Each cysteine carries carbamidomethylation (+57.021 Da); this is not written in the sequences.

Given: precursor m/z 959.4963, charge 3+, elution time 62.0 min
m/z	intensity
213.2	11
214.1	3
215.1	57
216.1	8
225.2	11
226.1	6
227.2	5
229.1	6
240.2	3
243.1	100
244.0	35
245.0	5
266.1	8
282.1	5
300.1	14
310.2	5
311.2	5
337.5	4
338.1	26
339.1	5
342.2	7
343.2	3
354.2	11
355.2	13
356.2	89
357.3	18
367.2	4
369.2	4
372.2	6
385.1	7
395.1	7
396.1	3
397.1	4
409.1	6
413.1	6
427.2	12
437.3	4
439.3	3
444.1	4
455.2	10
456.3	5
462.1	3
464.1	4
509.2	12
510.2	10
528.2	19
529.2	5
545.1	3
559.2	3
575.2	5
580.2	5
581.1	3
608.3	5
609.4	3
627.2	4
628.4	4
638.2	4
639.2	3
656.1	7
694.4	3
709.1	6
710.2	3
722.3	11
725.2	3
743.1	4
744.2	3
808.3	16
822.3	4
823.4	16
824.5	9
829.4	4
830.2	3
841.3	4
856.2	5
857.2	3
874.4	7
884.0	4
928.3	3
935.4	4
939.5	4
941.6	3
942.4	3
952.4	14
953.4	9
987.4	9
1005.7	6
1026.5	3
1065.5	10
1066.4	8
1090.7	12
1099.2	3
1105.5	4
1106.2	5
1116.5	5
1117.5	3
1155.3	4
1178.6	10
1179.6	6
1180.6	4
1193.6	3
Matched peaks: {"y2": 244.0, "y3": 372.2, "y4": 509.2, "y5": 608.3, "y6": 722.3, "y7": 823.4, "y8": 952.4, "y9": 1065.5, "y10": 1178.6, "y15²⁺": 884.0, "y19²⁺": 1105.5, "y21³⁺": 808.3, "b2": 243.1, "b3": 356.2, "b4": 455.2, "y3-H2O": 354.2, "y3-NH3": 355.2, "b3-H2O": 338.1, "a2": 215.1, "a4": 427.2, "b3+i": 357.3, "y7+i": 824.5, "y8+i": 953.4, "y9+i": 1066.4, "y10+i": 1179.6}
Candidate peptides: {"EILVPDSIDQSMIEQLLETNVHQPK": "99%"}
Modified residues: none | Elemental formula: C125H206N32O43S | Theoretical neutral mass: 2875.4637 Da | Precursor error: +1.2 ppm | Intensity explained: 57% | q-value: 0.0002 | Protein: UvrABC system protein C (uvrC, P14951) | Location: 305-329 | Taxon: Bacillus subtilis

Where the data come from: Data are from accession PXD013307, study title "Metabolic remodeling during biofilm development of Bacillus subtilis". Organism: Bacillus subtilis subsp. subtilis NCIB 3610 = ATCC 6051 = DSM 10. Experimental condition: strain: NCIB 3610; material: pellicle biofilm cells; time: 28 h. Digested with trypsin. Fragmented using HCD. The fragment scans are low resolution (about ±0.5 m/z).